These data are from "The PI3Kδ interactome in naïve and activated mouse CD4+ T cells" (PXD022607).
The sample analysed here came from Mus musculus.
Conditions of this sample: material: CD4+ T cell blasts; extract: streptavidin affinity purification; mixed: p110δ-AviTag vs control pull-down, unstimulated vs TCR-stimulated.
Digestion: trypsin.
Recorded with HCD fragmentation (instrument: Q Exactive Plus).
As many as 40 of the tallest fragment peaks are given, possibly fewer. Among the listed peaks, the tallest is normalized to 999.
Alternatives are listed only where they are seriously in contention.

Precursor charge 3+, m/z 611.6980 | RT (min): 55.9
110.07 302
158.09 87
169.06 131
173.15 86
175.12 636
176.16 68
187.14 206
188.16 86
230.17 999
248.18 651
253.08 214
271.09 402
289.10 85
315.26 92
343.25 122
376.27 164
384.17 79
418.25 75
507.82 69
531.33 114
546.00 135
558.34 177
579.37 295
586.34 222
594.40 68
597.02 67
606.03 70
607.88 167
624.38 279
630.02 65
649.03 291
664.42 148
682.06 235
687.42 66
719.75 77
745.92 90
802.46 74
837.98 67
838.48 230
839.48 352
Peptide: [TMT6plex]-LQDK[TMT6plex]ATVLTTER
Chance of being right: 99%
PTMs: a TMT 6/10/11-plex tag on the N-terminus and a TMT 6/10/11-plex tag on K4; Monoisotopic mass: 1832.0773 Da; Matched intensity: 40%; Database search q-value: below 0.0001; From protein: Pre-mRNA-processing factor 19 (Prpf19, Q99KP6); Protein positions: 176-187; Protein's organism: Mus musculus; Measured neutral mass: 1832.072 Da; Stretches of unproven order: Q2-D3, K4-A5, T9-E11
Explained peaks: 230.17 tag ion, 175.12 y1, 624.38 y9++, 586.34 b3, 558.34 b6++, 607.88 b7++, 664.42 b8++, 343.25 b1, 315.26 a1, 745.92 y11++, 158.09 y1-NH3, 606.03 precursor-NH3+++, 507.82 b5++